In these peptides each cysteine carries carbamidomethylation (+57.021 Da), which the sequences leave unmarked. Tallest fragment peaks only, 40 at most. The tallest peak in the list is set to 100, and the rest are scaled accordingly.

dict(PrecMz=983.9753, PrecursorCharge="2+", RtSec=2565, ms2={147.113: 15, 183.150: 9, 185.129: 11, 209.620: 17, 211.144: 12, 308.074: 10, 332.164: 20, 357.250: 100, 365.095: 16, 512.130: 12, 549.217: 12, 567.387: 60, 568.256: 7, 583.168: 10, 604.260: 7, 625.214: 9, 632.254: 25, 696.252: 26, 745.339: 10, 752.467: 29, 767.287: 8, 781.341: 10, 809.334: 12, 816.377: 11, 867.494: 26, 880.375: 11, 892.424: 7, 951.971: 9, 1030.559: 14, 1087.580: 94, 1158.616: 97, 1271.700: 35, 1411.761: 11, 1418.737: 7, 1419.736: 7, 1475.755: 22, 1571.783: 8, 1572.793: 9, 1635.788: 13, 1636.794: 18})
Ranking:
  IAM(+15.99)CGM(+15.99)IAGYDGQPLPLK, very high, 99%
Modified residues: oxidation on M3 and oxidation on M6
Monoisotopic mass: 1965.9362 Da
Precursor mass error: -0.1 ppm
Explained intensity: 92%
Cleavages seen: 13 of 17
Protein: NADP-dependent oxidoreductase (H16_A1533, Q0KBF6)
Location: 245-262
Measured neutral mass: 1965.936 Da
Ions assigned:
ion	m/z
y1	147.11
int PL-CO	183.15
b2	185.13
int PL	211.14
int M(+15.99)C	308.07
b3	332.16
y3	357.25
int M(+15.99)CG	365.10
int M(+15.99)CGM(+15.99)	512.13
b5	549.22
y5	567.39
b6-CH4SO	632.25
b6	696.25
b7-CH4SO	745.34
y7	752.47
a7	781.34
b7	809.33
b8-CH4SO	816.38
y8	867.49
b8	880.38
prec-CH4SO++	951.97
y9	1030.56
y10	1087.58
y11	1158.62
y12	1271.70
y14-CH4SO	1411.76
y13	1418.74
y13 M+1	1419.74
y14	1475.76
y15-CH4SO	1571.78
y15-CH4SO M+1	1572.79
y15	1635.79
y15 M+1	1636.79

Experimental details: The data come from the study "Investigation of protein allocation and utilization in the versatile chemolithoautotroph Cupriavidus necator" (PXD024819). Sample species: Cupriavidus necator H16. Recorded for this sample: strain: H16 (DSM 428); genome: GCA_000009285.2; material: whole cells; setting: chemostat steady state; medium: minimal medium, ammonium limitation (fructose carbon source); dilution rate: 0.25 per hour. The peptides come from proteins digested with trypsin. MS/MS on Q Exactive HF, fragmentation by HCD.